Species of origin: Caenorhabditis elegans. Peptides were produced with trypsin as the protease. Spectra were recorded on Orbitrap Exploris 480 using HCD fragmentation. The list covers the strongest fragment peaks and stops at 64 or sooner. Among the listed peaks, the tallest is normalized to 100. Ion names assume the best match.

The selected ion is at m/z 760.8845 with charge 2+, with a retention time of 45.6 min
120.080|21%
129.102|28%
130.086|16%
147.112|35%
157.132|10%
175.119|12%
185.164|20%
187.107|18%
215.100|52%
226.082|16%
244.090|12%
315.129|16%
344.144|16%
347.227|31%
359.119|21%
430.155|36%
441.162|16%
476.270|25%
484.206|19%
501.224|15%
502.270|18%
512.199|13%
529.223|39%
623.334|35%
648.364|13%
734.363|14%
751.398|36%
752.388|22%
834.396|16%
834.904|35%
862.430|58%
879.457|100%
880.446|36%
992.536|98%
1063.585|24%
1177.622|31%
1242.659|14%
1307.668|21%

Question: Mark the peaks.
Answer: 147.112 (y1+); 347.227 (y3+); 476.270 (y4+); 623.334 (y5+); 751.398 (y6+); 879.457 (y7+); 992.536 (y8+); 1063.585 (y9+); 1177.622 (y10+); 215.100 (b2+); 344.144 (b3+); 529.223 (b5+); 129.102 (y1-H2O+); 130.086 (y1-NH3+); 734.363 (y6-NH3+); 862.430 (y7-NH3+); 441.162 (b4-NH3+); 512.199 (b5-NH3+); 187.107 (a2+); 226.082 (int(EN-H2O)); 244.090 (int(EN)); 315.129 (int(ENA)); 359.119 (int(DEN)); 430.155 (int(DENA)); 120.080 (F immonium)

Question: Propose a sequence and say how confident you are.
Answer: VDENAIQQFESLK, 0.99

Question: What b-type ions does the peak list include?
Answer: b2, b3 and b5.

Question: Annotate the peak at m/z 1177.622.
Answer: m/z 1177.622 corresponds to y10+, i.e. the last 10 residues (NAIQQFESLK), charge 1+.

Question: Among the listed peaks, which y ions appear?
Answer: y1, y3, y4, y5, y6, y7, y8, y9 and y10.